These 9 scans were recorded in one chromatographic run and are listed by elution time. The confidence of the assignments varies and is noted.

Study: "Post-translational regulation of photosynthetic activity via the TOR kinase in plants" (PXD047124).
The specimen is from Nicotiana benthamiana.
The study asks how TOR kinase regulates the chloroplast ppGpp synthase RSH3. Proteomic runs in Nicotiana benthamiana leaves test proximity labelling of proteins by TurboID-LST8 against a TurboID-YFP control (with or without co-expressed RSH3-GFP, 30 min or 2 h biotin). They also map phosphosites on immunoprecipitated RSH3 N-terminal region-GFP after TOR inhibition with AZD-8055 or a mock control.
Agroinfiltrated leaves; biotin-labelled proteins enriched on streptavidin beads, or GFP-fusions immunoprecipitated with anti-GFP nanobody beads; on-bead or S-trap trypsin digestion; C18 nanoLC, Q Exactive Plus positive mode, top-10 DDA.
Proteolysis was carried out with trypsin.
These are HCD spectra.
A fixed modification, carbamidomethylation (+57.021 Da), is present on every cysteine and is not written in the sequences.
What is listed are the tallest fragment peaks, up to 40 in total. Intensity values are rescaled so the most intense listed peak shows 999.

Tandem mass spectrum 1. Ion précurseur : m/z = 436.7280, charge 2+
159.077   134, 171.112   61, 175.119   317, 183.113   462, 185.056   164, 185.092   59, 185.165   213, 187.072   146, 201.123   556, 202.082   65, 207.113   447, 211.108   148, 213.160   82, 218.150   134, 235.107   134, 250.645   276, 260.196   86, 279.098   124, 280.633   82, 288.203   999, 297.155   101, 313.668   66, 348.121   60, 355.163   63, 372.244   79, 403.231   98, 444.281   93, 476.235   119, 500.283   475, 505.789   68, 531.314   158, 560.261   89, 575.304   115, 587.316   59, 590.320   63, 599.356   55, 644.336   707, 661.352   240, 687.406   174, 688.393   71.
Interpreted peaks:
m/z 175.119: y1
m/z 185.092: internal-SP
m/z 201.123: a2
m/z 211.108: b2-H2O
m/z 250.645: y4++
m/z 288.203: y2
m/z 313.668: y6-H2O++
m/z 355.163: b4-H2O
m/z 403.231: y3
m/z 500.283: y4
m/z 587.316: y5
m/z 644.336: y6
Best match: EVGSPDIR
P(correct): 99%

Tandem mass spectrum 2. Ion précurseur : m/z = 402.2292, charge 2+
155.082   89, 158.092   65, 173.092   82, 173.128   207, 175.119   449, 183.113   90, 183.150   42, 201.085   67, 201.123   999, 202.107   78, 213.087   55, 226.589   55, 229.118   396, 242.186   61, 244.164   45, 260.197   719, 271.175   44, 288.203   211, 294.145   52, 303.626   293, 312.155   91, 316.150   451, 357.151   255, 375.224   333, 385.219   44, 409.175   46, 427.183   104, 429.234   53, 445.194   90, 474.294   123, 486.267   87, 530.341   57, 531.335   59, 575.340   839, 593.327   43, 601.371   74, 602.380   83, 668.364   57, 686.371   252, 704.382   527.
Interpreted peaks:
m/z 201.123: a2
m/z 229.118: b2
m/z 242.186: y2-H2O
m/z 260.197: y2
m/z 312.155: b3-H2O
m/z 316.150: internal-TVD
m/z 375.224: y3
m/z 429.234: b4
m/z 445.194: internal-ETVD
m/z 474.294: y4
m/z 575.340: y5
m/z 686.371: y6-H2O
m/z 704.382: y6
Best match: VETVDLK
P(correct): 99%

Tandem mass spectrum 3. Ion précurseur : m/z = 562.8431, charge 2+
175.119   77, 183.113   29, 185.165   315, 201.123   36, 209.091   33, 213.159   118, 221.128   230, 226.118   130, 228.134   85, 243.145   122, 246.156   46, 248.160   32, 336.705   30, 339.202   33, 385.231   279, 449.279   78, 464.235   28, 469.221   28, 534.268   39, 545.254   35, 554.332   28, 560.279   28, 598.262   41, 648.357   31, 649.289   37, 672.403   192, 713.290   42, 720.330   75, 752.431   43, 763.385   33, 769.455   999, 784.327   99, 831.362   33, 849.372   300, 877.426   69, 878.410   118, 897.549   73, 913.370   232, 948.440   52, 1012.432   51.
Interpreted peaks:
m/z 175.119: y1
m/z 183.113: internal-LS-H2O
m/z 201.123: internal-LS
m/z 228.134: b2
m/z 243.145: internal-NK
m/z 336.705: y6++
m/z 339.202: b3-NH3
m/z 385.231: y7++
m/z 449.279: y8++
m/z 554.332: parent-NH3++
m/z 672.403: y6
m/z 752.431: y7-NH3
m/z 769.455: y7
m/z 897.549: y8
Best match: INKPPLSLSR
P(correct): 90%
Another precursor seems to contribute: TFNDALDTTK (2+, m/z 563.27): y2 248.160, y4 464.235, y6 648.357, y7 763.385, y8 877.426

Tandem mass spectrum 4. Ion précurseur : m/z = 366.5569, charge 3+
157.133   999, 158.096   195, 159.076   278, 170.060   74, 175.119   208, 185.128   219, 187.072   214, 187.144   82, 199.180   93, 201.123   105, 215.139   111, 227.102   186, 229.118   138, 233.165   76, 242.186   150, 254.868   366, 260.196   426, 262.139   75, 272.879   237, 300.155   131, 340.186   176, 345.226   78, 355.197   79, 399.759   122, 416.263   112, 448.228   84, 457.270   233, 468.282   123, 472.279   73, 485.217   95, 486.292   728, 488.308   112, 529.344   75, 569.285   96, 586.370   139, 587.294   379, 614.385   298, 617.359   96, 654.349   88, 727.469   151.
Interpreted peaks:
m/z 157.133: a2
m/z 159.076: internal-DA-CO
m/z 185.128: b2
m/z 187.072: internal-DA
m/z 201.123: internal-LD-CO
m/z 227.102: internal-PE
m/z 229.118: internal-LD
m/z 242.186: y2-H2O
m/z 260.196: y2
m/z 300.155: b3
m/z 340.186: internal-PEL
m/z 355.197: internal-KPE
m/z 399.759: y7++
m/z 457.270: y8++
m/z 468.282: y4-H2O
m/z 486.292: y4
m/z 614.385: y5
m/z 727.469: y6
Best match: ALDALKPELK
P(correct): 99%

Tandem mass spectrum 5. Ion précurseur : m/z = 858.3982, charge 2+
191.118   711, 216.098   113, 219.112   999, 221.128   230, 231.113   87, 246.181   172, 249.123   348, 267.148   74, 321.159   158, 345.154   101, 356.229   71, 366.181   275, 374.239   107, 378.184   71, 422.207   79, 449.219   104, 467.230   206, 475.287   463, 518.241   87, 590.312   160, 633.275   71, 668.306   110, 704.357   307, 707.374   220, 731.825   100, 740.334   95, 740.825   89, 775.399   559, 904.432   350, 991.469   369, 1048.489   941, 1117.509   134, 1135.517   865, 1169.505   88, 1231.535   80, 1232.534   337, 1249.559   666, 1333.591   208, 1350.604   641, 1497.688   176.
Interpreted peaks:
m/z 191.118: a2
m/z 216.098: internal-TN
m/z 219.112: b2
m/z 221.128: internal-FT-CO
m/z 231.113: internal-FT-H2O
m/z 246.181: y2
m/z 249.123: internal-FT
m/z 356.229: y3-H2O
m/z 366.181: b3
m/z 374.239: y3
m/z 449.219: b4-H2O
m/z 467.230: b4
m/z 475.287: y4
m/z 590.312: y5
m/z 668.306: b6
m/z 704.357: y6
m/z 740.334: y14-H2O++
m/z 740.825: y14-NH3++
m/z 775.399: y7
m/z 904.432: y8
m/z 991.469: y9
m/z 1048.489: y10
m/z 1117.509: y11-H2O
m/z 1135.517: y11
m/z 1231.535: y12-H2O
m/z 1232.534: y12-NH3
m/z 1249.559: y12
m/z 1333.591: y13-NH3
m/z 1350.604: y13
m/z 1497.688: y14
Best match: AFFTNSGSEANDTQVK
P(correct): 99%

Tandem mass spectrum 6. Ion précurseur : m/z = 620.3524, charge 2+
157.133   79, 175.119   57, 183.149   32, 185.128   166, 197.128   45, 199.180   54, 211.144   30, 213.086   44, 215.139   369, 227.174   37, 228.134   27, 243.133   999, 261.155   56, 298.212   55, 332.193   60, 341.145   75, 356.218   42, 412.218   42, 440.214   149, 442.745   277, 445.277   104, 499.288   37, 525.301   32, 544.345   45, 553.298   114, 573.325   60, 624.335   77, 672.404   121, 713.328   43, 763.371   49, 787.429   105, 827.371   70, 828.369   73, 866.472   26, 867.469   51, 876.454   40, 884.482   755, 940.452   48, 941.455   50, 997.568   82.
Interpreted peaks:
m/z 183.149: internal-IP-CO
m/z 211.144: internal-IP
m/z 213.086: internal-PD
m/z 215.139: a2
m/z 228.134: internal-GAV
m/z 243.133: b2
m/z 261.155: y2
m/z 332.193: y3
m/z 341.145: internal-PDGA
m/z 356.218: b3
m/z 440.214: internal-PDGAV
m/z 442.745: y9++
m/z 445.277: y4
m/z 499.288: y10++
m/z 544.345: y5
m/z 553.298: internal-PDGAVI
m/z 672.404: y7
m/z 787.429: y8
m/z 866.472: y9-H2O
m/z 884.482: y9
m/z 997.568: y10
Best match: LEIPDGAVIANK
P(correct): 80%
Other candidates: LEIPDGAVLANK (prob. 15%)
Another precursor seems to contribute: IAILNANYM[Oxidation]AK (2+, m/z 619.33): b2 185.128, b3 298.212, y6 713.328, y7 827.371, y8 940.452

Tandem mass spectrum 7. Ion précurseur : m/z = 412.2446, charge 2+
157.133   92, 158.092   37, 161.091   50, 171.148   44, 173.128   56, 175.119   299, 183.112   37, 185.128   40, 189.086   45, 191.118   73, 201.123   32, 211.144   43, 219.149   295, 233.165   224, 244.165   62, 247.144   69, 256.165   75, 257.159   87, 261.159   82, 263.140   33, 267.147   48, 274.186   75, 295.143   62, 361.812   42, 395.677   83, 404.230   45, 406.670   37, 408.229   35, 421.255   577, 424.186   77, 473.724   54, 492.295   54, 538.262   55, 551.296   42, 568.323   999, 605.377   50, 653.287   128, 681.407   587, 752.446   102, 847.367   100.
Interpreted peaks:
m/z 157.133: internal-AL-CO
m/z 158.092: y1-NH3
m/z 175.119: y1
m/z 185.128: internal-AL
m/z 219.149: internal-FV-CO
m/z 233.165: internal-LF-CO
m/z 247.144: internal-FV
m/z 256.165: b3
m/z 257.159: y2-NH3
m/z 261.159: internal-LF
m/z 267.147: internal-FF-CO
m/z 274.186: y2
m/z 295.143: internal-FF
m/z 404.230: y3-NH3
m/z 408.229: internal-LFF
m/z 421.255: y3
m/z 551.296: y4-NH3
m/z 568.323: y4
m/z 681.407: y5
m/z 752.446: y6
Best match: AALFFVR
P(correct): 99%

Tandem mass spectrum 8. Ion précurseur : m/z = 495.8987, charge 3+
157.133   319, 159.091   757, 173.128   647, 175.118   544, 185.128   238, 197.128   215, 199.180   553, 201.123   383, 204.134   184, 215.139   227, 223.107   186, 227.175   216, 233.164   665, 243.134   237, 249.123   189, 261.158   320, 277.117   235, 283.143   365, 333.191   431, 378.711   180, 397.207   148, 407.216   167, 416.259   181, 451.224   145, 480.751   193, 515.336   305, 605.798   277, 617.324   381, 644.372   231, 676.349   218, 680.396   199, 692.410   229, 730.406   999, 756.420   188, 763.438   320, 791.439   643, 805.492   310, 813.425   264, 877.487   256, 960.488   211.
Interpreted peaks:
m/z 159.091: immonium W
m/z 333.191: y2
m/z 407.216: y6++
m/z 480.751: y7++
m/z 605.798: y9++
m/z 813.425: y6
m/z 960.488: y7
Best match: AGM[Oxidation]SYFHETIWK
P(correct): 90%

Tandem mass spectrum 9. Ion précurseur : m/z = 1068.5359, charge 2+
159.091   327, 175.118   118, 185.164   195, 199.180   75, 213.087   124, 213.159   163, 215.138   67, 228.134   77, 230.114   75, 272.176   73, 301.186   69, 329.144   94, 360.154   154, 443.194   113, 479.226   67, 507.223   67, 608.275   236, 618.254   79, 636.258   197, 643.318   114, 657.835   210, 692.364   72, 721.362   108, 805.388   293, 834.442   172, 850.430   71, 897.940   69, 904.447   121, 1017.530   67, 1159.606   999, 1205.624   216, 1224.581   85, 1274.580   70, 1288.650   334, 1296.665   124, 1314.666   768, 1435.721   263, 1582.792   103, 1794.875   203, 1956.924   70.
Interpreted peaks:
m/z 175.118: y1
m/z 185.164: a2
m/z 213.087: internal-PD
m/z 213.159: b2
m/z 360.154: internal-PDF
m/z 507.223: internal-PDFF
m/z 608.275: y5
m/z 721.362: y6
m/z 834.442: y7
m/z 897.940: y15++
m/z 1159.606: y10
m/z 1288.650: y11
m/z 1435.721: y12
m/z 1582.792: y13
m/z 1794.875: y15
Best match: LVEPDFFEPEVLLGNFDR
P(correct): 99%